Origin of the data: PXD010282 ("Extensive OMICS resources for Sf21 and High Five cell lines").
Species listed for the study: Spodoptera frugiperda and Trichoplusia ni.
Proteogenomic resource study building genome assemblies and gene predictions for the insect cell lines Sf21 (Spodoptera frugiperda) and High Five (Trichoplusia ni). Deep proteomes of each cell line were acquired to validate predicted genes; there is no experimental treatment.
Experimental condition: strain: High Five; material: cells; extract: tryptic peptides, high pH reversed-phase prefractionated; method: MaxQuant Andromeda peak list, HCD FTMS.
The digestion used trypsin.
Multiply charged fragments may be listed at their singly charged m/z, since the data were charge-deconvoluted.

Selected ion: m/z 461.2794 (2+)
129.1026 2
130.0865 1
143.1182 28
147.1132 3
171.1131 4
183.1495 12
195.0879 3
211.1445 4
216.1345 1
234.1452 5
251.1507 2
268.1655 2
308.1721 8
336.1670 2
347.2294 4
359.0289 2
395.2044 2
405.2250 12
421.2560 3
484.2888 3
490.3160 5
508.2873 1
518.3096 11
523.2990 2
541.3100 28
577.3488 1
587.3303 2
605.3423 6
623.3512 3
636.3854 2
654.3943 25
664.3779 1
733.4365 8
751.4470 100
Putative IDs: {"GIPLGHISK": "99%"}
PTMs: none; Formula: C42H72N12O11; Calculated mass: 920.5444 Da; Precursor mass error: -0.1 ppm; Intensity explained: 95%; Measured neutral mass: 920.544 Da
What each peak is:
129.1026 2 y1-H2O
130.0865 1 y1-NH3
143.1182 28 a2
147.1132 3 y1
171.1131 4 b2
183.1495 12 internal-IP-CO
195.0879 3 internal-GH
211.1445 4 internal-IP
216.1345 1 y2-H2O
234.1452 5 y2
251.1507 2 internal-HI
268.1655 2 b3
308.1721 8 internal-LGH
336.1670 2 ?
347.2294 4 y3
359.0289 2 ?
395.2044 2 internal-GHIS
405.2250 12 internal-PLGH
421.2560 3 internal-LGHI
484.2888 3 y4
490.3160 5 ?
508.2873 1 ?
518.3096 11 internal-PLGHI
523.2990 2 y5-H2O
541.3100 28 y5
577.3488 1 ?
587.3303 2 ?
605.3423 6 internal-PLGHIS
623.3512 3 ?
636.3854 2 y6-H2O
654.3943 25 y6
664.3779 1 ?
733.4365 8 y7-H2O
751.4470 100 y7